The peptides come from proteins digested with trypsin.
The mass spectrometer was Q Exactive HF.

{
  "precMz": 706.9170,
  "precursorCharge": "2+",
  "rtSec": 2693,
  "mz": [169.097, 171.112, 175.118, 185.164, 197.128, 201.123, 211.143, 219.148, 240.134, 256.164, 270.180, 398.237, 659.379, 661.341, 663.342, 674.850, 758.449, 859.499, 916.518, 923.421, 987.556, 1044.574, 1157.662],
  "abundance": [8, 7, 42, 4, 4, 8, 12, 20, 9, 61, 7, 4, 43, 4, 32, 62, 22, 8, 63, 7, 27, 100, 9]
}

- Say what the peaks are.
  y1+ (175.12), y6+ (659.38), y7+ (758.45), y8+ (859.50), y9+ (916.52), y10+ (987.56), y11+ (1044.57), y12+ (1157.66), b3+ (256.16), internal LG (171.11), internal TV (201.12), internal GVL (270.18)

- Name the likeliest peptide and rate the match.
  {"VGVLGAGTVGSQVIR": "99%"}

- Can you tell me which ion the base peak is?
  You are looking at y11+ at m/z 1044.574, which corresponds to the last 11 residues (GAGTVGSQVIR), charge 1+.

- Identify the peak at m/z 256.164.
  The annotation at m/z 256.164 is b3+, which stands for the first 3 residues (VGV), charge 1+.